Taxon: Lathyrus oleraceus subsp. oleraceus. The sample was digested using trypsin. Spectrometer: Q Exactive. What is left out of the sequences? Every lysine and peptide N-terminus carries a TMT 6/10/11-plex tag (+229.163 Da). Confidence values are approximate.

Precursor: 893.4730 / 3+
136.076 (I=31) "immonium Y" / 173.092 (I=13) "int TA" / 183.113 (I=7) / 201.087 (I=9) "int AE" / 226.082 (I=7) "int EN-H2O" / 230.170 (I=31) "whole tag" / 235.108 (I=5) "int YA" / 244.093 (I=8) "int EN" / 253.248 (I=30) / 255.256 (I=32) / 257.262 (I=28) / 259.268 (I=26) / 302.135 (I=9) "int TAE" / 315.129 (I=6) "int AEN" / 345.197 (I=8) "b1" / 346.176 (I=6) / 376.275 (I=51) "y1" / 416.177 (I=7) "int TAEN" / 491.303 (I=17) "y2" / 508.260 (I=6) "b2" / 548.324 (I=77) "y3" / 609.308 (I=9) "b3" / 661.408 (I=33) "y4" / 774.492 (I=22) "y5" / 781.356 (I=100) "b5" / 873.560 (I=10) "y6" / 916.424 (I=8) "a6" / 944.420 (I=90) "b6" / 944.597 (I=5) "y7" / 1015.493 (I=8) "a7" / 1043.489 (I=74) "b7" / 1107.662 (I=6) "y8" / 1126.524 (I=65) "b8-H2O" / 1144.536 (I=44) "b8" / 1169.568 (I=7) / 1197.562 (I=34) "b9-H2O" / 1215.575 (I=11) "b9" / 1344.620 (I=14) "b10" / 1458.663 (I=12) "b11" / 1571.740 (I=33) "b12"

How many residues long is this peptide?
The peptide is 20 residues long.

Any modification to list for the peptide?
Modifications to report: none.

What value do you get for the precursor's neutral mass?
The expression (m/z − 1.00728) × 3 evaluates to 2677.397 Da.

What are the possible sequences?
DYTGDYVTAENLYAVILGDK, probability 99%

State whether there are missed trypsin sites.
No site was missed.